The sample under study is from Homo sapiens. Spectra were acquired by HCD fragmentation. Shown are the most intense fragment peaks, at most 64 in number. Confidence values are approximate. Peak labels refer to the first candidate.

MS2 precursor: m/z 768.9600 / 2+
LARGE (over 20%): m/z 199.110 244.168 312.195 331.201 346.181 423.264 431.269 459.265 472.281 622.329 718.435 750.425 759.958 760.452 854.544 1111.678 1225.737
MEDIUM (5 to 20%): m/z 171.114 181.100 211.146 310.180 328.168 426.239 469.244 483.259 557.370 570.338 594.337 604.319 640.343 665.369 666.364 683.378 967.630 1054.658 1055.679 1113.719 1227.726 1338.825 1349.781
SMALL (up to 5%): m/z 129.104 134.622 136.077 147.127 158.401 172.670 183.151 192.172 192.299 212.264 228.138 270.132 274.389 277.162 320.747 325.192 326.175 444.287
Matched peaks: 244.168 [y2+], 331.201 [y3+], 444.287 [y4+], 557.370 [y5+], 854.544 [y8+], 967.630 [y9+], 1054.658 [y10+], 1111.678 [y11+], 1225.737 [y12+], 1338.825 [y13+], 718.435 [y14++], 199.110 [b2+], 312.195 [b3+], 426.239 [b4+], 483.259 [b5+], 683.378 [b7+], 129.104 [y1-H2O+], 181.100 [b2-H2O+], 665.369 [b7-H2O+], 171.114 [a2+], 759.958 [prec-H2O++], 760.452 [prec-NH3++], 183.151 [int. PI-CO], 211.146 [int. PI], 228.138 [int. IN], 325.192 [int. PIN], 469.244 [int. PINGS]
Proposed sequence: TPINGSLPSLLLSPK (prob. 99%)
Mods: none | Formula: C70H121N17O21 | Calculated monoisotopic mass: 1535.8923 Da | Error: +8.6 ppm | Matched intensity: 63% | Bonds covered: 11 of 14 | Source protein: Rho guanine nucleotide exchange factor 25 (ARHGEF25, Q86VW2) | Neutral mass: 1535.905 Da